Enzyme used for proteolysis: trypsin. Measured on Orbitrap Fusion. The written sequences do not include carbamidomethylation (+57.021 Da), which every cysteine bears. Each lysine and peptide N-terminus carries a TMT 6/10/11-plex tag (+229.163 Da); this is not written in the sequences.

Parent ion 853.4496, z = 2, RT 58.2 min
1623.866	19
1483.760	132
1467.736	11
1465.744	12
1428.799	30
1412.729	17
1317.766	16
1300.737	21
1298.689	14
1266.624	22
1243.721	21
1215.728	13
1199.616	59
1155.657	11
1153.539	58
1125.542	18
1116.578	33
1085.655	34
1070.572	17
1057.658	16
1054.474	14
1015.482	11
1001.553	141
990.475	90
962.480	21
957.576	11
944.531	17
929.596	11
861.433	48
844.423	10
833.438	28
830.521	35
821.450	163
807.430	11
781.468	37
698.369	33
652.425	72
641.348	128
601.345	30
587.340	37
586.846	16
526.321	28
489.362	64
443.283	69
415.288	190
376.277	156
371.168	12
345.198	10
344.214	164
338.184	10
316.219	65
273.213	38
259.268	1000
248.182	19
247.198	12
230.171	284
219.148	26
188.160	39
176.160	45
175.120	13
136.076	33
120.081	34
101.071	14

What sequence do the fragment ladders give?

Given a precursor m/z of 853.4496 and a charge of 2+, the neutral mass equals 1704.885 Da.

The y series goes from the C-terminus, and its starting value is water plus a proton (19.018):
y1 376.277: +357.259 = K(+229.16)
y2 489.362: +113.085 = L/I
y3 652.425: +163.063 = Y
y4 781.468: +129.043 = E
y5 944.531: +163.063 = Y
y6 1001.553: +57.022 = G
y7 1116.578: +115.025 = D
Final y -> MH+: 589.31 = an unresolved gap

The b series goes from the N-terminus, and its starting value is a proton (1.007):
b1 344.214: +343.207 = N with the terminal +229.16
b2 443.283: +99.069 = V
b ion 1054.474: +611.191 = an unresolved gap
From the end of the b ladder to the whole peptide (MH+, less water): 633.41 = an unresolved gap

Joining the ladders at b 443.283 and y 1116.578: 147.04 = M(+15.99)

Result: NVM(+15.99)DGYEYLK, 1704.880 Da (calculated). These steps cannot tell L from I.

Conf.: 0.99
Identified fragments:
- imm. Y, 136.076
- cleaved tag, 230.171
- a1, 316.219
- b1, 344.214
- y1, 376.277
- a2, 415.288
- b2, 443.283
- y2, 489.362
- b3-64, 526.321
- b4-64, 641.348
- y3, 652.425
- b5-64, 698.369
- y4, 781.468
- precursor-64^2, 821.450
- b6-64, 861.433
- y5, 944.531
- b7-64, 990.475
- y6, 1001.553
- b7, 1054.474
- y7, 1116.578
- b8-64, 1153.539
- y8-64, 1199.616
- b9-64, 1266.624
- y9-64, 1298.689